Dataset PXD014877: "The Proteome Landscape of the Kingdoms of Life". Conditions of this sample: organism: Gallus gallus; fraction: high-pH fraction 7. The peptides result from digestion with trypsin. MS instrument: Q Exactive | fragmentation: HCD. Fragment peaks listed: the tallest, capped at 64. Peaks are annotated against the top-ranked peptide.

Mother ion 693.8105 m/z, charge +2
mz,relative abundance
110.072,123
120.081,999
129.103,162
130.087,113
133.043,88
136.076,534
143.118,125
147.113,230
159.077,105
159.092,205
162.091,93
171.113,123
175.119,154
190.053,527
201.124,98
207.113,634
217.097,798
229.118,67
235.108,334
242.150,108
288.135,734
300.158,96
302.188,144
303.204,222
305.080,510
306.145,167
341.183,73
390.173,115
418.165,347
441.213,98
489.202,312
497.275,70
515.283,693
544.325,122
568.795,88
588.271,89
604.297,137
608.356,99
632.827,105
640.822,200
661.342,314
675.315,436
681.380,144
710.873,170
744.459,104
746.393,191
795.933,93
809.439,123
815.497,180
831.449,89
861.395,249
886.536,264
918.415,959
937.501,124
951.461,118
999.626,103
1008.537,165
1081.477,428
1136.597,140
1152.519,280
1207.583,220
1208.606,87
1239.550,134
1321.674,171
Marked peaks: 147.113 [y1 +K] | 303.204 [y3 +GV] | 515.283 [y5 +PN[Deamidated]] | 675.315 [y6 +C[Carbamidomethyl]] | 861.395 [y7 +W] | 918.415 [y8 +G] | 1081.477 [y9 +Y] | 1152.519 [y10 +A] | 1239.550 [y11 +S] | 235.108 [b2 +FS] | 306.145 [b3 +A] | 129.103 [y1-H2O] | 130.087 [y1-NH3] | 217.097 [b2-H2O] | 288.135 [b3-H2O] | 207.113 [a2] | 159.077 [int. SA] | 120.081 [imm. F] | 133.043 [imm. C(cam)] | 136.076 [imm. Y] | 159.092 [imm. W]
Peptide matches:
1) FSAYGWC[Carbamidomethyl]PN[Deamidated]GVK	secure
Modifications: carbamidomethylation on C7 and deamidation on N9 | Mass error: -0.7 ppm | Intensity explained: 55% | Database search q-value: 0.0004 | Protein: Target of EGR1 protein 1 (TOE1, F1N9P8) | Precursor neutral mass: 1385.606 Da